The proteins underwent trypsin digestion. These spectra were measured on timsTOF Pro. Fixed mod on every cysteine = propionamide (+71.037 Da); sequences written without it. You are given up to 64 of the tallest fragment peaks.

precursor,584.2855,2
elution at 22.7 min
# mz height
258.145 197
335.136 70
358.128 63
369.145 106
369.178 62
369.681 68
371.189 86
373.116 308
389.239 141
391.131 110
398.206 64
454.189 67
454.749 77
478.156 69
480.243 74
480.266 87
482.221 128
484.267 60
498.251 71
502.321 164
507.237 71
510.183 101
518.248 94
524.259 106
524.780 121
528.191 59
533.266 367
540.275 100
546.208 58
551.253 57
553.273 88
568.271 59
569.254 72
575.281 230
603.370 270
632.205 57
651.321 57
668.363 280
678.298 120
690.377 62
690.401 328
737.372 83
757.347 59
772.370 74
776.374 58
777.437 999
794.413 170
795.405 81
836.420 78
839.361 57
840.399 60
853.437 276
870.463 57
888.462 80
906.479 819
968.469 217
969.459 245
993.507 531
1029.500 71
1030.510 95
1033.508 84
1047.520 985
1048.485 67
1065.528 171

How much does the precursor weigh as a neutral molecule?
Evaluating 2 × (m/z − 1.00728) gives 1166.556 Da.

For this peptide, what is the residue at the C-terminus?
Lysine (K).

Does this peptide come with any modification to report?
No.

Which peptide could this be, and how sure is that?
CSESSTLLEK, very strong

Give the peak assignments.
389.239 y3+ +LEK, 502.321 y4+ +L, 603.370 y5+ +T, 690.401 y6+ +S, 777.437 y7+ +S, 906.479 y8+ +E, 993.507 y9+ +S, 391.131 b3+ +CSE, 478.156 b4+ +S, 258.145 y2-H2O+, 888.462 y8-H2O+, 373.116 b3-H2O+, 575.281 precursor-H2O++
Likely also present: TPDGQGLSTYK, charge 2, m/z 583.79; its peaks: 498.251 y4+, 668.363 y6+, 853.437 y8+, 968.469 y9+